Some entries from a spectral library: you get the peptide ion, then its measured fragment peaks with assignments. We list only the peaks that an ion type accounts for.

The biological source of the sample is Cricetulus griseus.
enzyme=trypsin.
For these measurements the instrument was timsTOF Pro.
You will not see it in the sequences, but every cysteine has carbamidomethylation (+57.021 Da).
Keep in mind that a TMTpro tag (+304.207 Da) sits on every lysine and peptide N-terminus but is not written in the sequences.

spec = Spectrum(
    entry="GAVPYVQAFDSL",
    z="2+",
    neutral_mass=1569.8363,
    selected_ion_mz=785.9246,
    mzs=[120.082, 136.077, 219.134, 360.192, 405.282, 421.173, 433.273, 488.251, 504.344, 532.340, 559.290, 629.393, 764.459, 792.454, 891.524, 1019.584, 1090.612],
    intensities=[7437, 1785, 515, 316, 388, 392, 1410, 636, 583, 10000, 350, 946, 1395, 9058, 4724, 422, 550],
    assignment=["imm F", "imm Y", "y2", "int(VPY)", "a2", "int(AFDS)", "b2", "int(PYVQ)", "a3", "b3", "int(PYVQA)", "b4", "a5", "b5", "b6", "b7", "b8"]
)
Estimated confidence: high, 99%

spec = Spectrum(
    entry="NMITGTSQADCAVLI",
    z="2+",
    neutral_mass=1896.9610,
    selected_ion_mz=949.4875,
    mzs=[550.303, 663.379, 764.425, 821.443, 922.496, 1009.527, 1120.566, 1137.586, 1208.631, 1323.652, 1536.711, 1554.719, 1653.781],
    intensities=[1265, 6328, 7417, 2063, 7559, 2185, 1247, 1526, 10000, 3843, 1090, 1588, 605],
    assignment=["b2", "b3", "b4", "b5", "b6", "b7", "b8-NH3", "b8", "b9", "b10", "b12-H2O", "b12", "b13"]
)
Estimated confidence: high, 99%

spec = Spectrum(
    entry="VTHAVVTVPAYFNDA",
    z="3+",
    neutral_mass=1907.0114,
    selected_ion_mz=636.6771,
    mzs=[110.072, 120.082, 136.077, 141.103, 169.098, 312.699, 321.696, 404.281, 456.283, 487.315, 505.329, 624.383, 642.389, 685.429, 713.417, 911.574, 994.596, 1012.625, 1093.666, 1111.680],
    intensities=[10000, 7563, 6763, 2174, 2507, 352, 906, 562, 474, 421, 2314, 362, 620, 444, 5317, 596, 9541, 2688, 1058, 835],
    assignment=["imm H", "imm F", "imm Y", "int(PA-CO)", "int(PA)", "b3-H2O^2", "b3^2", "b1", "b6^2", "b2-H2O", "b2", "b3-H2O", "b3", "a4", "b4", "b6", "b7-H2O", "b7", "b8-H2O", "b8"]
)
Estimated confidence: high, 99%